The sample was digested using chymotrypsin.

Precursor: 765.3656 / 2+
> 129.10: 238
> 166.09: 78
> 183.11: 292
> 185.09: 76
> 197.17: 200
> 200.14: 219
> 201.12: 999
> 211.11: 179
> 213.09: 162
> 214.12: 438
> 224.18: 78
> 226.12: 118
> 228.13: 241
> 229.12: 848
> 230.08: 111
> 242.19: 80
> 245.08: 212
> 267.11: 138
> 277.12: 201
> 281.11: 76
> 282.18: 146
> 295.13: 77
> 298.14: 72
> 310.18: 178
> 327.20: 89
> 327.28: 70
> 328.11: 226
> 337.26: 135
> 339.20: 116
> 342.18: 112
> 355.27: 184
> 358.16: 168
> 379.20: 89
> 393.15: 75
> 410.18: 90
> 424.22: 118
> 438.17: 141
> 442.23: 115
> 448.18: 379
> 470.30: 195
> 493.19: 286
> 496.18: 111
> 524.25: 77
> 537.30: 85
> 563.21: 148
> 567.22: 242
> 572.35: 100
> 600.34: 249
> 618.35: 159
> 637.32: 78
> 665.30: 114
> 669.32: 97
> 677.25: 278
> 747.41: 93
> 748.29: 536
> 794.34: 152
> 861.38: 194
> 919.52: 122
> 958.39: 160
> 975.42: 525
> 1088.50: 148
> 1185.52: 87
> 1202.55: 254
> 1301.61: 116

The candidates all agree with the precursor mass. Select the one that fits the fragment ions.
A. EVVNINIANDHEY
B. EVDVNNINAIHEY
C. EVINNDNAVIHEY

Answer A: EVVNINIANDHEY.

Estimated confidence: confident
Annotation: 200.14 is internal-NI-28, 201.12 is a2, 211.11 is b2-18, 214.12 is internal-VN, 228.13 is internal-NI, 229.12 is b2, 230.08 is internal-ND, 267.11 is internal-HE, 310.18 is b3-18, 327.20 is internal-VNI, 342.18 is internal-NIN, 424.22 is b4-18, 438.17 is internal-ANDH, 442.23 is b4, 448.18 is y3, 496.18 is internal-NDHE, 537.30 is b5-18, 563.21 is y4, 677.25 is y5, 748.29 is y6, 861.38 is y7, 958.39 is y8-17, 975.42 is y8, 1088.50 is y9, 1185.52 is y10-17, 1202.55 is y10, 1301.61 is y11